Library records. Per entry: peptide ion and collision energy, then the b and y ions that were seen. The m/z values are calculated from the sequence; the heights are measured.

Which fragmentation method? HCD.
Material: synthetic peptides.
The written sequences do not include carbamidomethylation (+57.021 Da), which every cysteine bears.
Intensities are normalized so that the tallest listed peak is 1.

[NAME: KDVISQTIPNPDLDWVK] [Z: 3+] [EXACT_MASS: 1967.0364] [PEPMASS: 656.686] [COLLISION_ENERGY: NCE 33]
|| m/z || Abund || ion ||
|| 1083.547 || 0.810 || y9 ||
|| 986.494 || 0.107 || y8 ||
|| 885.504 || 0.230 || b8 ||
|| 872.451 || 1.000 || y7 ||
|| 775.398 || 0.083 || y6 ||
|| 772.420 || 0.601 || b7 ||
|| 671.372 || 0.213 || b6 ||
|| 660.372 || 0.188 || y5 ||
|| 547.287 || 0.130 || y4 ||
|| 543.314 || 0.094 || b5 ||
|| 542.277 || 0.190 || y9++ ||
|| 493.751 || 0.013 || y8++ ||
|| 456.282 || 0.250 || b4 ||
|| 436.729 || 0.161 || y7++ ||
|| 432.261 || 0.134 || y3 ||
|| 386.714 || 0.068 || b7++ ||
|| 343.198 || 0.089 || b3 ||
|| 246.181 || 0.053 || y2 ||
|| 244.129 || 0.107 || b2 ||
|| 147.113 || 0.102 || y1 ||
END

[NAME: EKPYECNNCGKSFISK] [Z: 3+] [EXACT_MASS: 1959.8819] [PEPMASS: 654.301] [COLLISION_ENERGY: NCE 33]
|| m/z || Abund || ion ||
|| 1443.635 || 0.145 || y12 ||
|| 1314.593 || 0.318 || y11 ||
|| 1154.562 || 0.202 || y10 ||
|| 1040.519 || 0.123 || y9 ||
|| 926.476 || 0.153 || y8 ||
|| 852.379 || 0.763 || y14++ ||
|| 803.853 || 0.887 || y13++ ||
|| 766.446 || 0.179 || y7 ||
|| 722.321 || 0.871 || y12++ ||
|| 709.424 || 0.110 || y6 ||
|| 657.800 || 0.815 || y11++ ||
|| 581.329 || 0.409 || y5 ||
|| 494.297 || 0.164 || y4 ||
|| 347.229 || 0.224 || y3 ||
|| 234.145 || 1.000 || y2 ||
|| 147.113 || 0.393 || y1 ||
END

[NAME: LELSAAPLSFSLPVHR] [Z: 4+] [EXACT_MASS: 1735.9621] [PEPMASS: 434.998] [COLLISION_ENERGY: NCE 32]
|| m/z || Abund || ion ||
|| 1152.652 || 0.021 || y10 ||
|| 1055.600 || 0.044 || y9 ||
|| 942.516 || 0.135 || y8 ||
|| 855.484 || 0.022 || y7 ||
|| 708.415 || 0.309 || y6 ||
|| 691.383 || 0.030 || y13++ ||
|| 621.383 || 0.118 || y5 ||
|| 585.324 || 0.044 || b6 ||
|| 576.830 || 0.062 || y10++ ||
|| 508.299 || 1.000 || y4 ||
|| 428.245 || 0.019 || y7++ ||
|| 411.246 || 0.132 || y3 ||
|| 356.218 || 0.033 || b3 ||
|| 312.178 || 0.154 || y2 ||
|| 311.195 || 0.023 || y5++ ||
|| 254.653 || 0.360 || y4++ ||
|| 243.134 || 0.391 || b2 ||
|| 175.119 || 0.278 || y1 ||
END

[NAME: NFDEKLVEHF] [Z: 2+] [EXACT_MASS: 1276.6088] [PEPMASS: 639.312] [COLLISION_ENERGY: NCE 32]
|| m/z || Abund || ion ||
|| 1163.573 || 0.095 || y9 ||
|| 1016.505 || 0.913 || y8 ||
|| 975.478 || 0.432 || b8 ||
|| 901.478 || 0.374 || y7 ||
|| 846.436 || 0.197 || b7 ||
|| 772.435 || 0.365 || y6 ||
|| 747.367 || 0.238 || b6 ||
|| 644.340 || 0.629 || y5 ||
|| 634.283 || 0.112 || b5 ||
|| 582.290 || 0.313 || y9++ ||
|| 556.772 || 0.196 || b9++ ||
|| 531.256 || 0.420 || y4 ||
|| 508.756 || 0.358 || y8++ ||
|| 506.188 || 0.140 || b4 ||
|| 451.243 || 0.110 || y7++ ||
|| 432.188 || 0.499 || y3 ||
|| 377.146 || 0.254 || b3 ||
|| 303.145 || 1.000 || y2 ||
|| 262.119 || 0.518 || b2 ||
|| 166.086 || 0.316 || y1 ||
END

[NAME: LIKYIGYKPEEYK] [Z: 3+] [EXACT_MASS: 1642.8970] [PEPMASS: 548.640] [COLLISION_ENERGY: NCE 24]
|| m/z || Abund || ion ||
|| 1289.641 || 0.011 || y10 ||
|| 1126.578 || 0.012 || y9 ||
|| 1013.494 || 0.029 || y8 ||
|| 979.598 || 0.011 || b8 ||
|| 956.472 || 0.010 || y7 ||
|| 851.503 || 0.061 || b7 ||
|| 793.409 || 0.020 || y6 ||
|| 765.914 || 0.129 || y12++ ||
|| 749.403 || 0.022 || b12++ ||
|| 709.372 || 1.000 || y11++ ||
|| 688.439 || 0.012 || b6 ||
|| 667.871 || 0.155 || b11++ ||
|| 665.314 || 0.239 || y5 ||
|| 645.324 || 0.220 || y10++ ||
|| 631.418 || 0.030 || b5 ||
|| 603.350 || 0.012 || b10++ ||
|| 568.261 || 0.010 || y4 ||
|| 563.793 || 0.053 || y9++ ||
|| 518.334 || 0.034 || b4 ||
|| 507.251 || 0.041 || y8++ ||
|| 490.302 || 0.024 || b8++ ||
|| 478.740 || 0.008 || y7++ ||
|| 439.219 || 0.015 || y3 ||
|| 397.208 || 0.021 || y6++ ||
|| 355.270 || 0.012 || b3 ||
|| 333.161 || 0.054 || y5++ ||
|| 310.176 || 0.264 || y2 ||
|| 227.175 || 0.140 || b2 ||
|| 147.113 || 0.058 || y1 ||
END

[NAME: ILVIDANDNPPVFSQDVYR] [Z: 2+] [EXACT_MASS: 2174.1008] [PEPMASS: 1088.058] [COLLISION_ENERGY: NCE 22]
|| m/z || Abund || ion ||
|| 1849.871 || 0.028 || y16 ||
|| 1837.933 || 0.027 || b17 ||
|| 1736.787 || 0.119 || y15 ||
|| 1623.838 || 0.016 || b15 ||
|| 1621.760 || 0.079 || y14 ||
|| 1550.723 || 0.133 || y13 ||
|| 1495.779 || 0.014 || b14 ||
|| 1436.680 || 0.097 || y12 ||
|| 1408.747 || 0.062 || b13 ||
|| 1321.654 || 0.171 || y11 ||
|| 1261.679 || 0.107 || b12 ||
|| 1207.611 || 1.000 || y10 ||
|| 1110.558 || 0.173 || y9 ||
|| 1065.557 || 0.058 || b10 ||
|| 1031.516 || 0.006 || y18++ ||
|| 1013.505 || 0.016 || y8 ||
|| 974.974 || 0.102 || y17++ ||
|| 968.505 || 0.370 || b9 ||
|| 925.439 || 0.132 || y16++ ||
|| 914.437 || 0.288 || y7 ||
|| 868.897 || 0.022 || y15++ ||
|| 854.462 || 0.130 || b8 ||
|| 811.384 || 0.007 || y14++ ||
|| 767.368 || 0.227 || y6 ||
|| 739.435 || 0.046 || b7 ||
|| 680.336 || 0.056 || y5 ||
|| 625.392 || 0.064 || b6 ||
|| 604.309 || 0.051 || y10++ ||
|| 554.355 || 0.076 || b5 ||
|| 552.278 || 0.058 || y4 ||
|| 439.328 || 0.064 || b4 ||
|| 437.251 || 0.033 || y3 ||
|| 338.182 || 0.109 || y2 ||
|| 326.244 || 0.148 || b3 ||
|| 227.175 || 0.077 || b2 ||
|| 175.119 || 0.063 || y1 ||
END

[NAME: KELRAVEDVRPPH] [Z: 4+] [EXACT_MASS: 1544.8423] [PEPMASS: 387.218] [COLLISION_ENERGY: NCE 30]
|| m/z || Abund || ion ||
|| 849.421 || 0.005 || y7 ||
|| 720.379 || 0.008 || y6 ||
|| 605.352 || 0.006 || y5 ||
|| 598.841 || 0.006 || b10++ ||
|| 506.283 || 0.039 || y4 ||
|| 474.749 || 0.004 || y8++ ||
|| 473.256 || 0.171 || y12+++ ||
|| 471.256 || 0.131 || b8++ ||
|| 464.265 || 0.005 || b12+++ ||
|| 431.914 || 0.018 || b11+++ ||
|| 430.242 || 0.048 || y11+++ ||
|| 425.214 || 0.012 || y7++ ||
|| 413.743 || 0.013 || b7++ ||
|| 399.563 || 0.011 || b10+++ ||
|| 360.693 || 0.013 || y6++ ||
|| 350.182 || 0.090 || y3 ||
|| 349.221 || 0.012 || b6++ ||
|| 303.180 || 1.000 || y5++ ||
|| 299.687 || 0.003 || b5++ ||
|| 258.145 || 0.003 || b2 ||
|| 253.645 || 0.008 || y4++ ||
|| 253.130 || 0.027 || y2 ||
|| 156.077 || 0.174 || y1 ||
END

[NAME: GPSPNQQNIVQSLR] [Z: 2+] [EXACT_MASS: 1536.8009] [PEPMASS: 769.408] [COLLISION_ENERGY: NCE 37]
|| m/z || Abund || ion ||
|| 1383.734 || 0.401 || y12 ||
|| 1296.702 || 0.436 || y11 ||
|| 1199.649 || 0.411 || y10 ||
|| 1085.606 || 0.612 || y9 ||
|| 957.548 || 0.829 || y8 ||
|| 829.489 || 0.868 || y7 ||
|| 740.897 || 0.016 || y13++ ||
|| 715.446 || 0.416 || y6 ||
|| 709.326 || 0.016 || b7 ||
|| 648.855 || 0.227 || y11++ ||
|| 602.362 || 1.000 || y5 ||
|| 581.268 || 0.055 || b6 ||
|| 503.294 || 0.607 || y4 ||
|| 453.209 || 0.051 || b5 ||
|| 375.235 || 0.438 || y3 ||
|| 339.166 || 0.048 || b4 ||
|| 288.203 || 0.117 || y2 ||
|| 242.114 || 0.208 || b3 ||
|| 175.119 || 0.377 || y1 ||
|| 155.081 || 0.363 || b2 ||
END

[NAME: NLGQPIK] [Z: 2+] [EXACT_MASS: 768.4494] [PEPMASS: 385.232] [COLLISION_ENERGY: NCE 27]
|| m/z || Abund || ion ||
|| 655.414 || 0.134 || y6 ||
|| 623.351 || 0.003 || b6 ||
|| 542.330 || 1.000 || y5 ||
|| 485.308 || 0.044 || y4 ||
|| 413.214 || 0.014 || b4 ||
|| 357.250 || 0.654 || y3 ||
|| 328.211 || 0.034 || y6++ ||
|| 285.156 || 0.021 || b3 ||
|| 260.197 || 0.036 || y2 ||
|| 228.134 || 0.127 || b2 ||
|| 147.113 || 0.214 || y1 ||
END

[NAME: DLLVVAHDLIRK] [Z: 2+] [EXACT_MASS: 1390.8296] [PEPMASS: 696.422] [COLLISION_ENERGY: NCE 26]
|| m/z || Abund || ion ||
|| 1163.726 || 0.062 || y10 ||
|| 1050.642 || 0.319 || y9 ||
|| 951.573 || 1.000 || y8 ||
|| 863.462 || 0.212 || b8 ||
|| 852.505 || 0.862 || y7 ||
|| 781.468 || 0.546 || y6 ||
|| 748.435 || 0.080 || b7 ||
|| 644.409 || 0.201 || y5 ||
|| 638.909 || 0.151 || y11++ ||
|| 623.369 || 0.379 || b11++ ||
|| 611.376 || 0.193 || b6 ||
|| 582.367 || 0.462 || y10++ ||
|| 540.339 || 0.199 || b5 ||
|| 529.382 || 0.244 || y4 ||
|| 525.825 || 0.397 || y9++ ||
|| 476.290 || 0.292 || y8++ ||
|| 441.271 || 0.656 || b4 ||
|| 342.202 || 0.985 || b3 ||
|| 303.214 || 0.063 || y2 ||
|| 229.118 || 0.470 || b2 ||
|| 147.113 || 0.037 || y1 ||
END

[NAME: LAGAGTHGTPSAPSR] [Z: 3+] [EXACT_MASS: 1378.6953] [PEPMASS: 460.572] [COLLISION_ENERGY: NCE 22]
|| m/z || Abund || ion ||
|| 772.395 || 0.016 || y8 ||
|| 766.384 || 0.025 || b9 ||
|| 633.813 || 0.438 || y14++ ||
|| 614.326 || 0.060 || y6 ||
|| 598.294 || 1.000 || y13++ ||
|| 569.784 || 0.044 || y12++ ||
|| 534.265 || 0.070 || y11++ ||
|| 517.273 || 0.013 || y5 ||
|| 511.257 || 0.005 || b12++ ||
|| 505.754 || 0.009 || y10++ ||
|| 475.738 || 0.005 || b11++ ||
|| 455.230 || 0.039 || y9++ ||
|| 430.241 || 0.007 || y4 ||
|| 383.696 || 0.027 || b9++ ||
|| 359.204 || 0.022 || y3 ||
|| 333.172 || 0.004 || b8++ ||
|| 313.187 || 0.008 || b4 ||
|| 307.666 || 0.062 || y6++ ||
|| 242.150 || 0.023 || b3 ||
|| 185.128 || 0.203 || b2 ||
|| 180.106 || 0.007 || y3++ ||
END

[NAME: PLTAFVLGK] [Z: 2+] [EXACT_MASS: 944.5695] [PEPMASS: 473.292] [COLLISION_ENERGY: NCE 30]
|| m/z || Abund || ion ||
|| 848.524 || 0.287 || y8 ||
|| 735.440 || 1.000 || y7 ||
|| 634.392 || 0.180 || y6 ||
|| 629.366 || 0.078 || b6 ||
|| 563.355 || 0.104 || y5 ||
|| 416.287 || 0.049 || y4 ||
|| 383.229 || 0.052 || b4 ||
|| 317.218 || 0.167 || y3 ||
|| 312.192 || 0.107 || b3 ||
|| 211.144 || 0.701 || b2 ||
|| 204.134 || 0.120 || y2 ||
|| 147.113 || 0.230 || y1 ||
END

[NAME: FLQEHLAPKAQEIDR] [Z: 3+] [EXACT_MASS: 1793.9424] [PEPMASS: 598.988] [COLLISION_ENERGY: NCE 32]
|| m/z || Abund || ion ||
|| 1140.637 || 0.179 || y10 ||
|| 1027.553 || 0.507 || y9 ||
|| 956.516 || 1.000 || y8 ||
|| 859.463 || 0.173 || y7 ||
|| 839.441 || 0.453 || b7 ||
|| 824.444 || 0.337 || y14++ ||
|| 768.404 || 0.784 || b6 ||
|| 767.902 || 0.770 || y13++ ||
|| 731.368 || 0.806 || y6 ||
|| 703.873 || 0.515 || y12++ ||
|| 660.331 || 0.383 || y5 ||
|| 655.320 || 0.161 || b5 ||
|| 639.352 || 0.660 || y11++ ||
|| 570.822 || 0.196 || y10++ ||
|| 532.273 || 0.344 || y4 ||
|| 514.280 || 0.365 || y9++ ||
|| 478.762 || 0.634 || y8++ ||
|| 430.235 || 0.133 || y7++ ||
|| 403.230 || 0.163 || y3 ||
|| 389.218 || 0.125 || b3 ||
|| 290.146 || 0.047 || y2 ||
|| 261.160 || 0.285 || b2 ||
|| 175.119 || 0.517 || y1 ||
END

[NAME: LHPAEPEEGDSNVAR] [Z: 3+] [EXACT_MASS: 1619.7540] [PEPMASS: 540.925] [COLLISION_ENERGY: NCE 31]
|| m/z || Abund || ion ||
|| 1073.486 || 0.043 || y10 ||
|| 976.433 || 0.062 || y9 ||
|| 903.421 || 0.072 || b8 ||
|| 847.390 || 0.518 || y8 ||
|| 774.378 || 0.338 || b7 ||
|| 718.348 || 0.928 || y7 ||
|| 685.813 || 0.061 || y13++ ||
|| 661.326 || 0.289 || y6 ||
|| 645.336 || 0.076 || b6 ||
|| 548.283 || 1.000 || b5 ||
|| 546.299 || 0.560 || y5 ||
|| 538.238 || 0.037 || b10++ ||
|| 537.247 || 0.236 || y10++ ||
|| 459.267 || 0.241 || y4 ||
|| 452.214 || 0.075 || b8++ ||
|| 424.199 || 0.020 || y8++ ||
|| 419.240 || 0.099 || b4 ||
|| 387.693 || 0.084 || b7++ ||
|| 345.224 || 0.198 || y3 ||
|| 323.171 || 0.187 || b6++ ||
|| 274.645 || 0.026 || b5++ ||
|| 273.653 || 0.027 || y5++ ||
|| 251.150 || 0.558 || b2 ||
|| 246.156 || 0.301 || y2 ||
|| 175.119 || 0.198 || y1 ||
END